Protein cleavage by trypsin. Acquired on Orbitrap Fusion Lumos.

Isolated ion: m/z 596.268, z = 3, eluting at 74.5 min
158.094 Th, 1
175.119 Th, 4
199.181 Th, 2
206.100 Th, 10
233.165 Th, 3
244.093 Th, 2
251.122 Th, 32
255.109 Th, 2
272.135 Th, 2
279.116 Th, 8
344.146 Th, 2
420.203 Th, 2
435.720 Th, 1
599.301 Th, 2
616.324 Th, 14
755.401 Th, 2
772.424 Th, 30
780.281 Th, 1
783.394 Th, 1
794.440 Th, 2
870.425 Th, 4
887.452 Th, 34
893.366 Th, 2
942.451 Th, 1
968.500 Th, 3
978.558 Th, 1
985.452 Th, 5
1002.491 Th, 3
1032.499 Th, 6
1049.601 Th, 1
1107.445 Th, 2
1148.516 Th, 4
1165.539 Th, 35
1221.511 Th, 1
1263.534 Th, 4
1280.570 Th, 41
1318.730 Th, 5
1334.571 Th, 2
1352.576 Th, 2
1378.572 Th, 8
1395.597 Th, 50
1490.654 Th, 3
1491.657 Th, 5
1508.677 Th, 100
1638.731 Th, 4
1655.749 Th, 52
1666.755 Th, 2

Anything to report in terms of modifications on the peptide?
No, none to report.

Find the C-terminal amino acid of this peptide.
It is arginine (R).

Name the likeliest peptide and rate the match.
MFLDDYDDRPVMNR
Estimated confidence: 0.99

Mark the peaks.
175.119: y1
420.203: y3
616.324: y5
772.424: y6
887.452: y7
1165.539: y9
1280.570: y10
1395.597: y11
1508.677: y12
1655.749: y13
279.116: b2
158.094: y1-NH3
272.135: y2-NH3
599.301: y5-NH3
755.401: y6-NH3
870.425: y7-NH3
435.720: y7-NH3 2+
985.452: y8-NH3
1148.516: y9-NH3
1263.534: y10-NH3
1378.572: y11-NH3
1491.657: y12-NH3
1638.731: y13-NH3
251.122: a2
344.146: internal LDD

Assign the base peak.
The signal at m/z 1508.677 is annotated y12: the last 12 residues (LDDYDDRPVMNR), charge 1+.